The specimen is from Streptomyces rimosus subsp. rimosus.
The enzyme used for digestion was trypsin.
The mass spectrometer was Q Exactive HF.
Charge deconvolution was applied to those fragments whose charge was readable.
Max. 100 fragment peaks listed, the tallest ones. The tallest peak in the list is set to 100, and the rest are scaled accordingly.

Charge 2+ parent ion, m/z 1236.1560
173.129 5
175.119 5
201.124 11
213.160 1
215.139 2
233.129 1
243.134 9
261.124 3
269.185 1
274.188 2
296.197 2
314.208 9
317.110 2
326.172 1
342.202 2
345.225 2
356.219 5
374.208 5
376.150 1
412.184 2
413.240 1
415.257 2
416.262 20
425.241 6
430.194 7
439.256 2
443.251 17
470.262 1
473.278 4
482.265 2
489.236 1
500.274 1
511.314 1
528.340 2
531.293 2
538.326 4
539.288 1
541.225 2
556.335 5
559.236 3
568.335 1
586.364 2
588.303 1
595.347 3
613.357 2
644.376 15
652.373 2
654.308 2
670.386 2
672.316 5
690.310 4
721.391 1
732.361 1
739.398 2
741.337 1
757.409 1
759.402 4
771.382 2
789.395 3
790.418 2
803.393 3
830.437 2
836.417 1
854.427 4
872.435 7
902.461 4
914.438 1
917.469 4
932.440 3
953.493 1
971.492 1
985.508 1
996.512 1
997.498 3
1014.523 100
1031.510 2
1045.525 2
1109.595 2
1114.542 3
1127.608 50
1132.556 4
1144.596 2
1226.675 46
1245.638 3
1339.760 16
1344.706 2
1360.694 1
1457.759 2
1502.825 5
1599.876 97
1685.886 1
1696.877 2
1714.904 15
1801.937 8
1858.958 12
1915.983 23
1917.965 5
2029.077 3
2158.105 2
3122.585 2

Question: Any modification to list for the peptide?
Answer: No, nothing to report.

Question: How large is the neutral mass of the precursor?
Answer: M = (m/z − 1.00728) × 2 = 2470.297 Da.

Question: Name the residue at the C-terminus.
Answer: Arginine (R)

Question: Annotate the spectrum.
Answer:
| m/z | ion |
|---|---|
| 175.119 | y1 +R |
| 274.188 | y2 +V |
| 345.225 | y3 +A |
| 416.262 | y4 +A |
| 531.293 | y5 +D |
| 644.376 | y6 +L |
| 759.402 | y7 +D |
| 830.437 | y8 +A |
| 917.469 | y9 +S |
| 1014.523 | y10 +P |
| 1127.608 | y11 +L |
| 1226.675 | y12 +V |
| 1339.760 | y13 +I |
| 1502.825 | y14 +Y |
| 1599.876 | y15 +P |
| 1714.904 | y16 +D |
| 1801.937 | y17 +S |
| 1858.958 | y18 +G |
| 1915.983 | y19 +G |
| 2029.077 | y20 +L |
| 2158.105 | y21 +E |
| 201.124 | b2 +TV |
| 314.208 | b3 +L |
| 443.251 | b4 +E |
| 556.335 | b5 +L |
| 613.357 | b6 +G |
| 757.409 | b8 +GS |
| 872.435 | b9 +D |
| 1132.556 | b11 +PY |
| 1245.638 | b12 +I |
| 1344.706 | b13 +V |
| 996.512 | y10-H2O |
| 997.498 | y10-NH3 |
| 1109.595 | y11-H2O |
| 296.197 | b3-H2O |
| 425.241 | b4-H2O |
| 538.326 | b5-H2O |
| 595.347 | b6-H2O |
| 652.373 | b7-H2O |
| 739.398 | b8-H2O |
| 854.427 | b9-H2O |
| 1114.542 | b11-H2O |
| 173.129 | a2 |
| 415.257 | a4 |
| 528.340 | a5 |
| 213.160 | internal VL |
| 215.139 | internal LE-CO |
| 233.129 | internal PY-CO |
| 243.134 | internal LE |
| 261.124 | internal PY |
| 317.110 | internal GGSD |
| 342.202 | internal VLE |
| 356.219 | internal LEL |
| 374.208 | internal PYI |
| 376.150 | internal DPY |
| 413.240 | internal LELG |
| 473.278 | internal PYIV |
| 489.236 | internal DPYI |
| 586.364 | internal PYIVL |

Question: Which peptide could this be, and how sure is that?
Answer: TVLELGGSDPYIVLPSADLDAAVR, 99%

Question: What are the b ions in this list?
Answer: b2, b3, b4, b5, b6, b8, b9, b11, b12 and b13.

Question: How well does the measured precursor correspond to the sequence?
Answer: We calculate m/z 1236.1550, so the error is +0.8 ppm.

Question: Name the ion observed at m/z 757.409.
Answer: m/z 757.409 is identified as b8, representing the first 8 residues (TVLELGGS), charge 1+.

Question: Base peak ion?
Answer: Ion: y10. m/z: 1014.523. Corresponds to the last 10 residues (PSADLDAAVR), charge 1+.